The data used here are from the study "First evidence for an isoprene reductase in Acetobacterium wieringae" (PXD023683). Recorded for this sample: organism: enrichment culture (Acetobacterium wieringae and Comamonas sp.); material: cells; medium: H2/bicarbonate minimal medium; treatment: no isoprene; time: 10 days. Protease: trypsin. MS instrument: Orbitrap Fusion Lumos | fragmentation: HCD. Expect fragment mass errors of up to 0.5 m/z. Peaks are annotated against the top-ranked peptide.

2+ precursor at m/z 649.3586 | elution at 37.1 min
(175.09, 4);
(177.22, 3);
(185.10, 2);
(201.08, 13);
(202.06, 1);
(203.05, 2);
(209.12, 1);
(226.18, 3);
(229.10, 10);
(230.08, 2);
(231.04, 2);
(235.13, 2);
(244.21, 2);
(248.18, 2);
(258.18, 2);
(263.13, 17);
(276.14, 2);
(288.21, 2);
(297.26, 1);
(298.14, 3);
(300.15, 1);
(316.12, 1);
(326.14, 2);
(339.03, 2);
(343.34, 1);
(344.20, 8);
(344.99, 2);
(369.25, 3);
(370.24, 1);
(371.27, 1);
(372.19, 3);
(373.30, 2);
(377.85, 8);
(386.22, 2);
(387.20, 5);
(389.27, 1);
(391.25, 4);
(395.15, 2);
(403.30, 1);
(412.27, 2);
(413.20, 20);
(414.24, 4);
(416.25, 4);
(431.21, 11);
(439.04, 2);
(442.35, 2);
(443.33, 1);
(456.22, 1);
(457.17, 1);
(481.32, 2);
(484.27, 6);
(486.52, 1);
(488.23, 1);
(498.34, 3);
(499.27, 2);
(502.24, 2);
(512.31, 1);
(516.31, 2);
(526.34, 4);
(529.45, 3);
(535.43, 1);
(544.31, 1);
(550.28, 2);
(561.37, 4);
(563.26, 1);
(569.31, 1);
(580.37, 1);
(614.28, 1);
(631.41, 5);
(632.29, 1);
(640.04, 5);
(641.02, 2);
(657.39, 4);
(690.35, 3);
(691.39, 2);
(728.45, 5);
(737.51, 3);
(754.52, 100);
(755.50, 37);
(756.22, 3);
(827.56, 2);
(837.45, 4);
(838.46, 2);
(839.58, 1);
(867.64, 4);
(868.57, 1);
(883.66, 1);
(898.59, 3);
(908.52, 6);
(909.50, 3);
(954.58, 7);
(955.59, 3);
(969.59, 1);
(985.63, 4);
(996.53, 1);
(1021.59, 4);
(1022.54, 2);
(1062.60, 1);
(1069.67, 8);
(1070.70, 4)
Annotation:
y(1): 175.09
y(2): 288.21
y(4): 416.25
y(5): 529.45
y(6): 657.39
y(7): 754.52
y(7)^2: 377.85
y(8): 867.64
y(9): 954.58
y(10): 1069.67
b(2): 229.10
b(3): 344.20
b(4): 431.21
y(7)-NH3: 737.51
b(3)-H2O: 326.14
b(4)-H2O: 413.20
a(2): 201.08
b(4)-H2O isotope: 414.24
y(7) isotope: 755.50
y(8) isotope: 868.57
y(9) isotope: 955.59
y(10) isotope: 1070.70
Candidate peptides:
1. DLDSIPQIGALR [0.99]
Theoretical neutral mass: 1296.7038 Da; Error: -0.9 ppm; Share of listed intensity explained: 58%; Order not shown by the fragments: D1-L2, G9-A10